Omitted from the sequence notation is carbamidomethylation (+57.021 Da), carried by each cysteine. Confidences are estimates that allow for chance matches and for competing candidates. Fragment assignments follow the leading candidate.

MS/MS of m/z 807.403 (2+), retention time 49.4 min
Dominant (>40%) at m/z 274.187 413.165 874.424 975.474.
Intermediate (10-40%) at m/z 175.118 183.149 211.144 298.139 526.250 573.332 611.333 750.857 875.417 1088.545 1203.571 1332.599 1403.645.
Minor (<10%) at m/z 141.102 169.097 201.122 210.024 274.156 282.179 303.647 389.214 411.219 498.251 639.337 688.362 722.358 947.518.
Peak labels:
y1+: 175.118
y2+: 274.187
y3+: 389.214
y5+: 573.332
y6+: 688.362
y8+: 874.424
y9+: 975.474
y10+: 1088.545
y11+: 1203.571
y13+: 1403.645
y14++: 750.857
b2+: 211.144
b3+: 282.179
b4+: 411.219
b5+: 526.250
b6+: 639.337
b7-H2O+: 722.358
a2+: 183.149
a5+: 498.251
int PA-CO: 141.102
int PA: 169.097
int PAE: 298.139
int PAED: 413.165
Proposed peptide: LPAEDITGEDLADVR
Confidence in the match: 99%
Theoretical neutral mass: 1612.7944 Da
Intensity explained: 85%
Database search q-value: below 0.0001
Protein: DivIVA domain-containing protein (RAM_05375, A0A9R0NS02)
Taxon: Amycolatopsis mediterranei
Measured neutral mass: 1612.791 Da
Stretches of unproven order: G8-E9, L11-A12

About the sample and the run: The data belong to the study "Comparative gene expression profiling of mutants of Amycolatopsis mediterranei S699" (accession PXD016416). The sample was obtained from Amycolatopsis mediterranei S699. Recorded for this sample: material: cells. Protein cleavage by trypsin. Acquisition was done on Q Exactive.